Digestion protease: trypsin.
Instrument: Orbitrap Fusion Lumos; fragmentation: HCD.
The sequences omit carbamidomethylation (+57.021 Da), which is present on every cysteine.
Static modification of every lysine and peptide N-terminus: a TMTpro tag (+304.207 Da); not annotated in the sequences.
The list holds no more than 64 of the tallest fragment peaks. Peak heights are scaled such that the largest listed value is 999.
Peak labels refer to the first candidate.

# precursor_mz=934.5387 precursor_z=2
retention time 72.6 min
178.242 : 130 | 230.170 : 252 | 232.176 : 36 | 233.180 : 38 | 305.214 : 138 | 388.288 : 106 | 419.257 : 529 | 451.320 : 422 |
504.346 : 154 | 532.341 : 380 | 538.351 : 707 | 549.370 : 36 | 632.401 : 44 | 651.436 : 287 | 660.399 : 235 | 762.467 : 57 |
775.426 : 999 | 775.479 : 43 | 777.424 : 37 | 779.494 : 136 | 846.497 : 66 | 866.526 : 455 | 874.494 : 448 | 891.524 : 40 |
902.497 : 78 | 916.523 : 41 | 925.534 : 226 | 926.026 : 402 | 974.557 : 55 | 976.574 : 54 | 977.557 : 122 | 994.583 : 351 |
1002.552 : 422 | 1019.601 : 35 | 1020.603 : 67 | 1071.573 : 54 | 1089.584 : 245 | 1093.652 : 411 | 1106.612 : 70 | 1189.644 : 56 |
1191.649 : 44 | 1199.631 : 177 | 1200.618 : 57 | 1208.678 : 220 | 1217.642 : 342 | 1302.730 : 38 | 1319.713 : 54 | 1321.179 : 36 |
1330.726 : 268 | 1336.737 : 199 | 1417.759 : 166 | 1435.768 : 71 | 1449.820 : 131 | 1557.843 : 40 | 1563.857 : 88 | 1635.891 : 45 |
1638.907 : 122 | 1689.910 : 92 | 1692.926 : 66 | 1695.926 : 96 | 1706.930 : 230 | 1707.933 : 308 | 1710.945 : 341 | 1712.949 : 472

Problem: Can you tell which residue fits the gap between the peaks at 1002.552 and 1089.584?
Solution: Taking the difference yields 87.032, in agreement with serine (S), residue mass 87.032.

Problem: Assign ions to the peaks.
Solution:
b4	775.426
y2	538.351
b1	419.257
y5	866.526
b5	874.494
b6	1002.552
y1	451.320
y7	1093.652
p-NH3++	926.026
b2	532.341
y6	994.583
b8	1217.642
y3	651.436
b9	1330.726
b7	1089.584
b3	660.399
p-H2O++	925.534
y8	1208.678
y9	1336.737
b8-H2O	1199.631
b10	1417.759
a2	504.346
whole tag	305.214
y4	779.494
y10	1449.820
y6-NH3	977.557
a5	846.497
b8-NH3	1200.618
y4-NH3	762.467
a8	1189.644
a6	974.557
b7-H2O	1071.573
y6-H2O	976.574
y9-NH3	1319.713
y8-NH3	1191.649
a3	632.401
a9	1302.730

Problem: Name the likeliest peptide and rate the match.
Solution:
- NIQDVQSQISK (prob. 0.99)

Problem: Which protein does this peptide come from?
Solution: Nesprin-2 (SYNE2, Q8WXH0), residues 1442 to 1452.

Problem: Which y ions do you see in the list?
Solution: y1, y2, y3, y4, y5, y6, y7, y8, y9 and y10.

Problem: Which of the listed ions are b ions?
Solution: b1, b2, b3, b4, b5, b6, b7, b8, b9 and b10.